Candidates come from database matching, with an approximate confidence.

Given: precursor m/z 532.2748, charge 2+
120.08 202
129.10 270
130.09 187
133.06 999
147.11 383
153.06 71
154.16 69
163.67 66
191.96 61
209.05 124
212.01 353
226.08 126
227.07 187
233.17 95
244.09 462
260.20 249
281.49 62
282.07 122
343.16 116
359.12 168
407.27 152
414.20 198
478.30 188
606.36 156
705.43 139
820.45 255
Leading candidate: DQDVQAFLK
Conf.: secure, 99%
Molecular formula: C47H74N12O16; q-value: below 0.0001; Protein: Replicative helicase loader DnaI (dnaI, P06567); Protein's organism: Bacillus subtilis
Explained peaks:
- y(1), 147.11
- y(2), 260.20
- y(3), 407.27
- y(4), 478.30
- y(5), 606.36
- y(6), 705.43
- y(7), 820.45
- b(2), 244.09
- b(3), 359.12
- y(1)-H2O, 129.10
- y(1)-NH3, 130.09
- b(2)-H2O, 226.08
- b(2)-NH3, 227.07
- int. DVQA, 414.20
- F immonium, 120.08

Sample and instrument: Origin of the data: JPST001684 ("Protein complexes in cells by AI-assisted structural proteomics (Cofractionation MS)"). The sample analysed here came from Bacillus subtilis subsp. subtilis str. 168. Digestion protease: trypsin. Measurements were performed with Q Exactive as the instrument.